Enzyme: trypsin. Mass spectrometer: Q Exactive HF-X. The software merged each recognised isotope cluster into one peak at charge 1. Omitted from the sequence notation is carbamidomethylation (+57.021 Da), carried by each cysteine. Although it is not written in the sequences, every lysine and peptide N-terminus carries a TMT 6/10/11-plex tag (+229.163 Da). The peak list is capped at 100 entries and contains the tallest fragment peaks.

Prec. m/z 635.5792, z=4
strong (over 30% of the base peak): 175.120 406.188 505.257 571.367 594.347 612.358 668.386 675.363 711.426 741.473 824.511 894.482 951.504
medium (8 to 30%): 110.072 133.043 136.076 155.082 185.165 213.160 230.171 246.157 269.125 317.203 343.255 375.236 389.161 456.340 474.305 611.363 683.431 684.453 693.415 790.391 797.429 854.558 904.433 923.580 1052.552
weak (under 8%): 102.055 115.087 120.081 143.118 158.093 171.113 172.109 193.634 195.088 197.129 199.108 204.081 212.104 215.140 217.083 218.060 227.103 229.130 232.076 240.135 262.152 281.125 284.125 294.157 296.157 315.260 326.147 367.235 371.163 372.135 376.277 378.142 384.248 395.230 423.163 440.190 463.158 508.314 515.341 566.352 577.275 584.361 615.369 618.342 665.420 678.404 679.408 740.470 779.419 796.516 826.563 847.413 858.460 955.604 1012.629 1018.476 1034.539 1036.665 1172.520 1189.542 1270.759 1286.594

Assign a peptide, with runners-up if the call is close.
SPPTVLVICGPGNNGGDGLVCAR [confident, 99%]

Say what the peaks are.
imm(C(cam)) at 133.043, internal GL-28 at 143.118, internal GP at 155.082, y1-17 at 158.093, internal GL at 171.113, y1 at 175.120, internal VL-28 at 185.165, internal PT at 199.108, internal CA-28 at 204.081, internal GPG at 212.104, internal VL at 213.160, internal CG at 218.060, y2-17 at 229.130, tag ion at 230.171, internal CA at 232.076, y2 at 246.157, internal PGN at 269.125, b1 at 317.203, internal GPGN at 326.147, internal CGPG at 372.135, y3-17 at 389.161, internal PPTV at 395.230, y3 at 406.188, internal PGNNG at 440.190, y4 at 505.257, internal PPTVL at 508.314, a4 at 584.361, b4-18 at 594.347, b4 at 612.358, y5 at 618.342, y6 at 675.363, a5 at 683.431, b5-18 at 693.415, b5 at 711.426, y7 at 790.391, a6 at 796.516, b6 at 824.511, y8 at 847.413, y9 at 904.433, b7 at 923.580, y10 at 1018.476, b8 at 1036.665, y12-17 at 1172.520, y12 at 1189.542, y13 at 1286.594

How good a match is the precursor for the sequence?
Expected m/z 635.5794; deviation -0.3 ppm.

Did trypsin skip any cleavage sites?
None present.

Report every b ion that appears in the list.
b1, b4, b5, b6, b7 and b8.